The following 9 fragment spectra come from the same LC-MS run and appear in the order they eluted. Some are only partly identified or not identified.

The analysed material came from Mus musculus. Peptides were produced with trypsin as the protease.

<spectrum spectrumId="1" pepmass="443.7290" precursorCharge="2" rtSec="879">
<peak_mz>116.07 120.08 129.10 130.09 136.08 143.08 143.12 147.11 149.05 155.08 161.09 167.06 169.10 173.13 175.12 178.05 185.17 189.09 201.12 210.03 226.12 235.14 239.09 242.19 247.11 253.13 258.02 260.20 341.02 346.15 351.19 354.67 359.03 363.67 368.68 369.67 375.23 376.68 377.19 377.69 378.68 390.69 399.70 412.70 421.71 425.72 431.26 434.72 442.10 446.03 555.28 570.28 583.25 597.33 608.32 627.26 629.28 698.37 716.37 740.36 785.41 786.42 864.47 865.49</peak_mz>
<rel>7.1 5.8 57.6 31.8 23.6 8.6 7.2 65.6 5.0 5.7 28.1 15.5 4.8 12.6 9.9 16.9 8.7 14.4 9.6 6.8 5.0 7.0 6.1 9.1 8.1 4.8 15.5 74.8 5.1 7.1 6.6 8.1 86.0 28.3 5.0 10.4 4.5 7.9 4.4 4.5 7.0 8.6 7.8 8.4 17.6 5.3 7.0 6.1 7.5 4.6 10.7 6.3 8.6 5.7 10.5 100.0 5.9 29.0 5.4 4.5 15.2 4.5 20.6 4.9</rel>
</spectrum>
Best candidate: TSTTVDLK with a sodium ion in place of a proton (+21.982 Da) (unlocalised)
ID confidence: 90%
Ions assigned:
129.10,y1-H2O+
130.09,y1-NH3+
147.11,y1+
161.09,a2+
189.09,b2+
242.19,y2-H2O+
260.20,y2+
434.72,p-H2O++
597.33,y5+
627.26,b6+
698.37,y6+
785.41,y7+

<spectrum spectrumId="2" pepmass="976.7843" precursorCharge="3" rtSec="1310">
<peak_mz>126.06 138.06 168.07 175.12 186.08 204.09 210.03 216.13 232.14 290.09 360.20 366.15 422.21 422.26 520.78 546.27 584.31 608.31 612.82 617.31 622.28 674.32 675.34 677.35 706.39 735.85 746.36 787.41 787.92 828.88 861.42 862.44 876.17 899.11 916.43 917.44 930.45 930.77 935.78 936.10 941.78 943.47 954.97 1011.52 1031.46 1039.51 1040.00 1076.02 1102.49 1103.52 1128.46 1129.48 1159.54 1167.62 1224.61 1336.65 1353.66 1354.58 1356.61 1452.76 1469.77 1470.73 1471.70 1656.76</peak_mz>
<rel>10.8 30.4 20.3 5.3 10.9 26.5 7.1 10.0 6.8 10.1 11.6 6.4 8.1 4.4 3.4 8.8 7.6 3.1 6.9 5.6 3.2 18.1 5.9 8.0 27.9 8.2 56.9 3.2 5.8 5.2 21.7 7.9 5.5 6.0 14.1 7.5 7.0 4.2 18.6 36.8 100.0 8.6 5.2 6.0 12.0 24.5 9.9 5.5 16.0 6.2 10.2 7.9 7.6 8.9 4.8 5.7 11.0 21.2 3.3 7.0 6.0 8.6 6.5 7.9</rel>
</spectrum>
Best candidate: RPQYSNPPVQGEVMENADNQGAGEQGR
ID confidence: 90%
Ions assigned:
175.12,y1+
232.14,y2+
360.20,y3+
422.21,b7++
674.32,y7+
746.36,b6+
916.43,y9+
1031.46,y10+
1102.49,y11+
1224.61,b11+
1336.65,b12-NH3+
1353.66,b12+

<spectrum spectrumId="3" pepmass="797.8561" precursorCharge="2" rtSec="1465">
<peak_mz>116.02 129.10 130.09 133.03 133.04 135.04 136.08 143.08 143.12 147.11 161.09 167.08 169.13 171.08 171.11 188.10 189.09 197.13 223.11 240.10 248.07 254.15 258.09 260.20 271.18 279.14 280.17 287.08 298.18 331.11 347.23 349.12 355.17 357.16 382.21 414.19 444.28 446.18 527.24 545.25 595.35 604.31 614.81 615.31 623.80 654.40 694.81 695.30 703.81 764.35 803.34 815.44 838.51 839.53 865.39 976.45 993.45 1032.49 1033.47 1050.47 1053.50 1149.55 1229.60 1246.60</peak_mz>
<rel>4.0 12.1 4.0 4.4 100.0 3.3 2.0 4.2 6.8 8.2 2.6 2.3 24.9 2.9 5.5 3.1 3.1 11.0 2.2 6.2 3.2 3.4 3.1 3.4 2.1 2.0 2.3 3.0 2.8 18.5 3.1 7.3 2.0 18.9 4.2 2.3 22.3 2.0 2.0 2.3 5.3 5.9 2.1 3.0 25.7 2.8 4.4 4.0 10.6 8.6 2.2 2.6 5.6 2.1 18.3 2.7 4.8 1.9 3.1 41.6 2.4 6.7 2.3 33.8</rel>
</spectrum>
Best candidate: TSC(+57.02)PVGQTC(+57.02)C(+57.02)PSLK
ID confidence: 99%
Ions assigned:
129.10,y1-H2O+
130.09,y1-NH3+
133.04,imm(C(cam))
147.11,y1+
161.09,a2+
169.13,PV-CO internal
171.08,b2-H2O+
189.09,b2+
197.13,PV internal
248.07,SC(+57.02) internal
254.15,PVG internal
260.20,y2+
331.11,b3-H2O+
347.23,y3+
349.12,b3+
357.16,C(+57.02)PV internal
382.21,PVGQ internal
444.28,y4+
604.31,y5+
623.80,y11++
694.81,y12-H2O++
695.30,y12-NH3++
703.81,y12++
764.35,y6+
865.39,y7+
993.45,y8+
1050.47,y9+
1149.55,y10+
1246.60,y11+

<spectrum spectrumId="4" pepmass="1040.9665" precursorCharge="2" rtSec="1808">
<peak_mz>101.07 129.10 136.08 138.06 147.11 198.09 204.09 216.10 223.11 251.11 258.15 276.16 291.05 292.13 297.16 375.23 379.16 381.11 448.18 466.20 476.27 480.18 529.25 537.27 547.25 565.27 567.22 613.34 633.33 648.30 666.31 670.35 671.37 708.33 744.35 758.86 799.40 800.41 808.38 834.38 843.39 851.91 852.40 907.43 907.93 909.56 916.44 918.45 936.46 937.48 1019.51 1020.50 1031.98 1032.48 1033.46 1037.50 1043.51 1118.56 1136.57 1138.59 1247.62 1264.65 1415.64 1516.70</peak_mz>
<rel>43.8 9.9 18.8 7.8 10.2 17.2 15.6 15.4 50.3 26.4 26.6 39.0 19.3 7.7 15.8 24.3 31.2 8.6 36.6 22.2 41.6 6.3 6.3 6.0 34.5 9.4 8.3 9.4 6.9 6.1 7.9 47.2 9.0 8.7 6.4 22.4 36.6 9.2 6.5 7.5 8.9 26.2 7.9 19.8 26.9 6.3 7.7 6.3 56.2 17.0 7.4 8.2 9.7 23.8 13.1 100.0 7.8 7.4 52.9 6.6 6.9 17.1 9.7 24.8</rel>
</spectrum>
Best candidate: SYQSVTC(+47.98)QVTHEGHTVEK
ID confidence: 90%
Ions assigned:
101.07,imm(Q)
129.10,y1-H2O+
136.08,imm(Y)
147.11,y1+
198.09,QS-H2O internal
216.10,QS internal
223.11,a2+
251.11,b2+
258.15,y2-H2O+
276.16,y2+
292.13,YQ internal
375.23,y3+
379.16,b3+
381.11,TC(+47.98)Q internal
448.18,b4-H2O+
466.20,b4+
476.27,y4+
480.18,VTC(+47.98)Q internal
537.27,a5+
547.25,b5-H2O+
565.27,b5+
613.34,y5+
648.30,b6-H2O+
666.31,b6+
670.35,y6+
708.33,y12++
758.86,y13++
799.40,y7+
808.38,y14++
843.39,y15-NH3++
851.91,y15++
907.43,y16-NH3++
907.93,y16-NH3++ isotope
918.45,y8-H2O+
936.46,y8+
1019.51,y9-H2O+
1020.50,y9-NH3+
1031.98,p-H2O++
1032.48,p-NH3++
1037.50,y9+
1118.56,y10-H2O+
1136.57,y10+
1247.62,y11-NH3+
1264.65,y11+
1415.64,y12+
1516.70,y13+

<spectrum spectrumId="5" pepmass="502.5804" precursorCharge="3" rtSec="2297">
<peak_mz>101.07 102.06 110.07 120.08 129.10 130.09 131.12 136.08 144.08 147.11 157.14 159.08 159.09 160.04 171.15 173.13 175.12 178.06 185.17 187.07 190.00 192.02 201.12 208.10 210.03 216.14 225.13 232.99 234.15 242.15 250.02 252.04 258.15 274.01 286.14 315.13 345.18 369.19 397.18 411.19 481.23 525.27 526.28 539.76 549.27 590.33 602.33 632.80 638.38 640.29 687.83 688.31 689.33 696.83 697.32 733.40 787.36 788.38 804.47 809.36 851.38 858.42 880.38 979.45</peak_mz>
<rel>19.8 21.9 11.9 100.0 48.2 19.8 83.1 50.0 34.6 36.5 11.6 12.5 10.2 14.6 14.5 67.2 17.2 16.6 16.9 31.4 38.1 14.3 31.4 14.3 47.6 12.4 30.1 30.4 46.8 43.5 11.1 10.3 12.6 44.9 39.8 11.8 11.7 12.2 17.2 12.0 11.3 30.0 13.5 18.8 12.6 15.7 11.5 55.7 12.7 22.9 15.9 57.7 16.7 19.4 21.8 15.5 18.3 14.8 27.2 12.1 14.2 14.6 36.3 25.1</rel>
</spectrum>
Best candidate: unknown

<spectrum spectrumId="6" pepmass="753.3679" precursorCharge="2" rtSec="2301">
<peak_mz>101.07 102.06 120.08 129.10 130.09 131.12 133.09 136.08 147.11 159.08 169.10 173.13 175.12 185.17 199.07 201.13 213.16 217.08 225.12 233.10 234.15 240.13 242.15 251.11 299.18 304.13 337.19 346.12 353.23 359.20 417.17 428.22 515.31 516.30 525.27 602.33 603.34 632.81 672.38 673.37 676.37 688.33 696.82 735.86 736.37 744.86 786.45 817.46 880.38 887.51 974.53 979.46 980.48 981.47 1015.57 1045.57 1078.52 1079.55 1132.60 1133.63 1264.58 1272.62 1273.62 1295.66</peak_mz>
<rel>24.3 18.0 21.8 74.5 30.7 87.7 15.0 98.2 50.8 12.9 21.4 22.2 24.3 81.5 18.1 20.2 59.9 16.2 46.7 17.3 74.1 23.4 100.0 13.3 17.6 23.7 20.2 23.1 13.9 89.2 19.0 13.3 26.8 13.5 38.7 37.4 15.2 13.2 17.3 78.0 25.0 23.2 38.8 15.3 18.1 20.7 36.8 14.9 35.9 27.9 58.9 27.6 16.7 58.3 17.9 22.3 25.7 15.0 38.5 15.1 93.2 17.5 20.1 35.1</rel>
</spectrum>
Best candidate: LQGEVVAFDYQSK + a sodium ion in place of a proton (+21.982 Da) (site open)
ID confidence: 90%
Ions assigned:
101.07,imm(Q)
102.06,imm(E)
120.08,imm(F)
129.10,y1-H2O+
130.09,y1-NH3+
136.08,imm(Y)
147.11,y1+
225.12,b2-NH3+
234.15,y2+
242.15,b2+
525.27,y4+
696.82,y12++
744.86,p-NH3++
880.38,y7+
979.46,y8+
981.47,b9+
1078.52,y9+
1264.58,y11+

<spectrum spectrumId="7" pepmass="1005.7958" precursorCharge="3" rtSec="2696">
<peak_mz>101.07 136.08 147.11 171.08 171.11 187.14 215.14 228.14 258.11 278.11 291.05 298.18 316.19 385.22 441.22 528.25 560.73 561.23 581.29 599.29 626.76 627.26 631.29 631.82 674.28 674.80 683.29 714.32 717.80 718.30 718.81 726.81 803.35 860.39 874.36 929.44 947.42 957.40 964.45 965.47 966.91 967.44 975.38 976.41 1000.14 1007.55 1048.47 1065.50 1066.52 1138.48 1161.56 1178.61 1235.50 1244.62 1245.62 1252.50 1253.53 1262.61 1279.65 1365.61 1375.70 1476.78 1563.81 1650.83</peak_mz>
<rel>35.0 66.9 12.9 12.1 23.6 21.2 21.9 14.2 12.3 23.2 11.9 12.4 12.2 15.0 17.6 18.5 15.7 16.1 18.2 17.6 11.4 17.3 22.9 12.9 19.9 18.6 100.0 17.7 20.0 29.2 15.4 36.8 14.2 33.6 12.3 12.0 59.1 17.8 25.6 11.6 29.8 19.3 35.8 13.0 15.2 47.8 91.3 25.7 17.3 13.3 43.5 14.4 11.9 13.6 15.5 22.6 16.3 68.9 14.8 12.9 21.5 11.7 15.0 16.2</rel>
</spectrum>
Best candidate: unknown

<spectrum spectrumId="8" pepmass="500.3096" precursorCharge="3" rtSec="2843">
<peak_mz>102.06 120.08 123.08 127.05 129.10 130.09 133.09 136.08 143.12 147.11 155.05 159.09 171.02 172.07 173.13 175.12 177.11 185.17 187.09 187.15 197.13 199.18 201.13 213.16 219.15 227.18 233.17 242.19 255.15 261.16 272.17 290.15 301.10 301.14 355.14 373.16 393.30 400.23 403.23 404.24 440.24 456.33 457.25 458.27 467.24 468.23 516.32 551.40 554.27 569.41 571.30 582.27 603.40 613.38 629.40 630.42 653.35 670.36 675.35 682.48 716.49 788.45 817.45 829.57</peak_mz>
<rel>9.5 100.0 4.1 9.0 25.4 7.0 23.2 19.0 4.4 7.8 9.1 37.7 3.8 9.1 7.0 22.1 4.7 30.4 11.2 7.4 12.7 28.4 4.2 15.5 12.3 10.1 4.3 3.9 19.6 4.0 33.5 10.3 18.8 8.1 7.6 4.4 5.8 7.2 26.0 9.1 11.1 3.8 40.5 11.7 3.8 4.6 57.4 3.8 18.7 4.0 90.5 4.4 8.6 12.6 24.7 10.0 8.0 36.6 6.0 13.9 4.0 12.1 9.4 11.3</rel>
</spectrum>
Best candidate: ILKLTLFVNGQPR
ID confidence: 99%
Ions assigned:
120.08,imm(F)
172.07,NG internal
175.12,y1+
199.18,a2+
227.18,b2+
233.17,LF-CO internal
242.19,LK internal
255.15,y2-NH3+
261.16,LF internal
272.17,y2+
400.23,y3+
457.25,y4+
551.40,b5-H2O+
554.27,y5-NH3+
571.30,y5+
670.36,y6+
682.48,b6+

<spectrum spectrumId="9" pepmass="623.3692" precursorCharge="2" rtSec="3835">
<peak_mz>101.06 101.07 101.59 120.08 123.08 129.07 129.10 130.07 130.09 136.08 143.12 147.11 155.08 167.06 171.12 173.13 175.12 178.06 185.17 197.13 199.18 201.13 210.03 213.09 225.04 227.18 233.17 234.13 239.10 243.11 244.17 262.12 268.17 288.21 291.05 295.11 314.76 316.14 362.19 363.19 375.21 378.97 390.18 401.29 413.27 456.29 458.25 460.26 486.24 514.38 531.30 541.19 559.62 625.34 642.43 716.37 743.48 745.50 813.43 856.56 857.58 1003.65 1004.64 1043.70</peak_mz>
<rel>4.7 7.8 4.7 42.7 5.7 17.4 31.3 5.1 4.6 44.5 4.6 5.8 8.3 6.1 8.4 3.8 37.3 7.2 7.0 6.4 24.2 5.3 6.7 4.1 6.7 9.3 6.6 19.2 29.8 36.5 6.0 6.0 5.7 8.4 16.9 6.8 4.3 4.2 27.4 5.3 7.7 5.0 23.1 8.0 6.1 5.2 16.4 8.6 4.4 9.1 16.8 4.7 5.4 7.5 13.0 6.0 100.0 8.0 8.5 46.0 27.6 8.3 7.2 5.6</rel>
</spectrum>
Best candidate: GANFITQILLR
ID confidence: 99%
Ions assigned:
101.07,a2+
120.08,imm(F)
129.07,b2+
175.12,y1+
199.18,IL-CO internal
227.18,IL internal
234.13,NF-CO internal
243.11,b3+
262.12,NF internal
288.21,y2+
362.19,a4+
375.21,NFI internal
390.18,b4+
401.29,y3+
456.29,ITQI internal
486.24,b5-NH3+
514.38,y4+
642.43,y5+
743.48,y6+
856.56,y7+
1003.65,y8+